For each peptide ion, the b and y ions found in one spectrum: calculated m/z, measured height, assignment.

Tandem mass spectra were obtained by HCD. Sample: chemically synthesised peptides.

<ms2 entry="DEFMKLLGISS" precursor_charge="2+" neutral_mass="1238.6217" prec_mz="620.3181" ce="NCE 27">
<mz>106.050 193.082 245.077 306.166 363.187 392.145 467.739 476.271 498.283 523.186 524.281 567.797 589.356 651.281 717.451 764.365 848.491 877.449 934.470 995.559 1047.554 1134.586</mz>
<intensity>13 100 44 2 7 23 3 4 7 7 4 12 3 3 15 11 18 22 42 25 47 4</intensity>
<ann>"y1+" "y2+" "b2+" "y3+" "y4+" "b3+" "b8++" "y5+" "y9++" "b4+" "b9++" "b10++" "y6+" "b5+" "y7+" "b6+" "y8+" "b7+" "b8+" "y9+" "b9+" "b10+"</ann>
</ms2>

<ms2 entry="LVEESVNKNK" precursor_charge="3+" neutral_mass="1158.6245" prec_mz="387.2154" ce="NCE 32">
<mz>147.113 213.160 261.156 301.685 342.202 345.201 389.251 409.722 474.243 503.294 523.777 558.277 602.362 689.394 818.437 947.479</mz>
<intensity>25 33 65 9 4 30 30 18 36 100 22 3 28 100 65 28</intensity>
<ann>"y1+" "b2+" "y2+" "y5++" "b3+" "y6++" "y3+" "y7++" "y8++" "y4+" "y9++" "b5+" "y5+" "y6+" "y7+" "y8+"</ann>
</ms2>

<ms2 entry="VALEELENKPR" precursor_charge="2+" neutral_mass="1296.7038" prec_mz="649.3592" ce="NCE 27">
<mz>171.113 175.119 272.172 284.197 378.722 400.267 413.239 443.243 507.764 514.310 542.282 564.306 599.825 643.352 655.366 756.436 784.409 885.479 898.452 1014.521 1026.547 1127.605 1198.643</mz>
<intensity>28 5 30 14 2 7 11 7 19 19 8 100 57 27 4 32 6 44 3 43 4 23 5</intensity>
<ann>"b2+" "y1+" "y2+" "b3+" "y6++" "y3+" "b4+" "y7++" "y8++" "y4+" "b5+" "y9++" "y10++" "y5+" "b6+" "y6+" "b7+" "y7+" "b8+" "y8+" "b9+" "y9+" "y10+"</ann>
</ms2>

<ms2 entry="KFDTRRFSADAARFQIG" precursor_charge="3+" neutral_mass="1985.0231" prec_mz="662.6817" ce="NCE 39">
<mz>189.123 276.171 381.716 391.198 492.245 518.265 612.810 648.328 669.849 683.847 691.389 762.426 835.432 877.453 899.461 929.471 948.490 1035.522 1182.590</mz>
<intensity>34 6 7 9 9 10 92 18 21 22 11 100 23 28 11 11 19 14 15</intensity>
<ann>"y2+" "b2+" "y7++" "b3+" "b4+" "y10++" "b10++" "b11++" "y12++" "b12++" "y6+" "y7+" "b14++" "y8+" "b15++" "y16++" "y9+" "y10+" "y11+"</ann>
</ms2>

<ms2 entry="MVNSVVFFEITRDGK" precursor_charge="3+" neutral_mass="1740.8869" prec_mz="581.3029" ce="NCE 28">
<mz>147.113 204.134 231.116 319.161 345.159 345.201 409.722 432.191 475.262 483.256 531.260 556.790 576.310 606.325 630.328 655.859 689.394 699.375 756.396 798.398 805.930 818.437 965.505 1112.573 1211.642 1397.742</mz>
<intensity>6 7 19 2 3 1 1 2 2 3 1 7 7 15 1 8 6 18 100 3 29 9 11 12 7 1</intensity>
<ann>"y1+" "y2+" "b2+" "y3+" "b3+" "y6++" "y7++" "b4+" "y4+" "y8++" "b5+" "y9++" "y5+" "y10++" "b6+" "y11++" "y6+" "y12++" "y13++" "b14++" "y14++" "y7+" "y8+" "y9+" "y10+" "y12+"</ann>
</ms2>

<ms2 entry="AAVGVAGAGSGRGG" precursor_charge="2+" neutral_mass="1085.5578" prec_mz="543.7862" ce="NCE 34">
<mz>133.061 143.081 242.150 281.141 289.162 299.171 309.651 345.170 346.183 394.704 398.240 423.215 433.215 469.277 472.749 490.237 526.298 561.274 597.336 618.295 689.333 788.401 845.422 944.491 1015.528</mz>
<intensity>1 15 11 1 1 53 1 2 4 1 11 1 5 2 2 27 1 14 1 77 100 12 43 5 1</intensity>
<ann>"y2+" "b2+" "b3+" "y7++" "y3+" "b4+" "y8++" "y9++" "y4+" "y10++" "b5+" "y11++" "y5+" "b6+" "y12++" "y6+" "b7+" "y7+" "b8+" "y8+" "y9+" "y10+" "y11+" "y12+" "y13+"</ann>
</ms2>

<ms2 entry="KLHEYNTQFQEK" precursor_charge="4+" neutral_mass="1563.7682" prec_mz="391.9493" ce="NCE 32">
<mz>127.087 147.113 190.126 242.186 254.648 276.155 336.179 379.245 393.201 404.214 443.725 508.288 551.282 662.302 671.351 679.341 785.394 886.442</mz>
<intensity>3 78 2 8 5 38 25 24 35 27 49 25 100 38 21 2 28 4</intensity>
<ann>"b3+++" "y1+" "b3++" "b2+" "b4++" "y2+" "b5++" "b3+" "b6++" "y3+" "b7++" "b4+" "y4+" "y10++" "b5+" "y5+" "b6+" "b7+"</ann>
</ms2>

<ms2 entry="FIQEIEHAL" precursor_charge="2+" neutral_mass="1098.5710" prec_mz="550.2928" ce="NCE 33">
<mz>132.102 203.139 261.160 291.666 340.198 389.218 469.241 582.325 711.367 839.426 952.510</mz>
<intensity>21 13 53 10 100 15 56 48 59 82 21</intensity>
<ann>"y1+" "y2+" "b2+" "y5++" "y3+" "b3+" "y4+" "y5+" "y6+" "y7+" "y8+"</ann>
</ms2>

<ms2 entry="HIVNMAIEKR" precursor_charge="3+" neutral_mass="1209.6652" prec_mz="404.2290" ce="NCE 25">
<mz>152.111 175.119 216.632 232.634 251.150 273.174 298.155 303.214 308.692 333.673 350.219 374.213 431.234 432.257 464.262 480.768 518.784 537.310 545.341 595.302 616.378 666.339 747.418 779.423 861.461 908.466 960.530</mz>
<intensity>3 15 1 2 19 17 5 31 11 9 7 4 9 61 84 25 1 14 100 63 42 31 6 2 5 1 1</intensity>
<ann>"y2++" "y1+" "y3++" "b4++" "b2+" "y4++" "b5++" "y2+" "y5++" "b6++" "b3+" "y6++" "y7++" "y3+" "b4+" "y8++" "b9++" "y9++" "y4+" "b5+" "y5+" "b6+" "y6+" "b7+" "y7+" "b8+" "y8+"</ann>
</ms2>